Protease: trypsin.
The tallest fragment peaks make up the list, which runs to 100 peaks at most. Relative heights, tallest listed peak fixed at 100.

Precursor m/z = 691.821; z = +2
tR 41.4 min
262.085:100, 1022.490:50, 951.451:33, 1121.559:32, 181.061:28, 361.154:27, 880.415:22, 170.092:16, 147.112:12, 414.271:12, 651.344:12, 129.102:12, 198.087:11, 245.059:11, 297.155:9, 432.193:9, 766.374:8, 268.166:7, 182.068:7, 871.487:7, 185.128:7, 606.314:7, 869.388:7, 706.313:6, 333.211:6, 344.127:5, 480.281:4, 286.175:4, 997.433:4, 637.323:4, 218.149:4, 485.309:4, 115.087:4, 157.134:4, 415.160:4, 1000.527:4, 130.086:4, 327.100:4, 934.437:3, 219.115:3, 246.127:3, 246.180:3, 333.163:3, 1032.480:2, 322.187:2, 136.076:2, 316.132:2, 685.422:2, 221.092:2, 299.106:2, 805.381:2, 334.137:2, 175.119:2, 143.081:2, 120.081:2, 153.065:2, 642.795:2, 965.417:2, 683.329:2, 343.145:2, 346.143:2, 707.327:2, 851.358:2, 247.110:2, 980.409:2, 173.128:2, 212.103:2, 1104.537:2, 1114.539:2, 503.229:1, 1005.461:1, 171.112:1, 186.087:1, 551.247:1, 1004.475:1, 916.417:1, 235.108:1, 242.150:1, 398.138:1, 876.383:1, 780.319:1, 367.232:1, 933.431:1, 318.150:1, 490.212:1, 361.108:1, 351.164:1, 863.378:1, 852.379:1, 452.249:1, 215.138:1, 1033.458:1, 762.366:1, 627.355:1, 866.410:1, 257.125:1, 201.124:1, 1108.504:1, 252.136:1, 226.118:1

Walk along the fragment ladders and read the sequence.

Neutral precursor mass: 1381.627 Da, from m/z 691.821 at charge 2+.

y series, read from the C-terminus, starting from water plus a proton (19.018):
y1 147.112: +128.094 = K
y2 246.180: +99.068 = V
y3 333.211: +87.031 = S
y4 480.281: +147.070 = F
y6 651.344: +171.063 = tentatively G + N, order unknown
y7 766.374: +115.030 = D
y8 880.415: +114.041 = N
y9 951.451: +71.036 = A
y10 1022.490: +71.039 = A
y11 1121.559: +99.069 = V
What is left from the last y ion to MH+: 261.08 = tentatively C(+57.02) + T, or M(+15.99) + N, order unknown

Beginning at a proton (1.007), read the b ions from the N-terminus:
b2 262.085: +261.078 = tentatively C(+57.02) + T, or M(+15.99) + N, order unknown
b3 361.154: +99.069 = V
b4 432.193: +71.039 = A
b5 503.229: +71.036 = A

What the steps support is <261.078>VAAND<171.063>FSVK; they leave the rest open.

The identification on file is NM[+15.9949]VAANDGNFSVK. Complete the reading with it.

261.078 Da is NM[+15.9949], whose residues add up to 261.078.
171.063 Da is GN, whose residues add up to 171.064.
The peptide's calculated mass is 1381.630 Da.

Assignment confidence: 99%
Explained peaks:
| m/z | ion |
|---|---|
| 115.087 | internal AA-CO |
| 120.081 | Imm-F |
| 129.102 | y1-H2O |
| 130.086 | y1-NH3 |
| 143.081 | internal AA |
| 147.112 | y1 |
| 171.112 | internal VA |
| 186.087 | internal AN |
| 198.087 | b2-CH4SO |
| 219.115 | internal M[+15.9949]V-CO |
| 235.108 | internal FS |
| 242.150 | internal VAA |
| 245.059 | b2-NH3 |
| 246.180 | y2 |
| 247.110 | internal M[+15.9949]V |
| 257.125 | internal AAN |
| 262.085 | b2 |
| 297.155 | b3-CH4SO |
| 318.150 | internal M[+15.9949]VA |
| 333.163 | a3 |
| 333.211 | y3 |
| 343.145 | b3-H2O |
| 344.127 | b3-NH3 |
| 361.154 | b3 |
| 415.160 | b4-NH3 |
| 432.193 | b4 |
| 480.281 | y4 |
| 503.229 | b5 |
| 651.344 | y6 |
| 766.374 | y7 |
| 880.415 | y8 |
| 951.451 | y9 |
| 1004.475 | y10-H2O |
| 1005.461 | y10-NH3 |
| 1022.490 | y10 |
| 1104.537 | y11-NH3 |
| 1121.559 | y11 |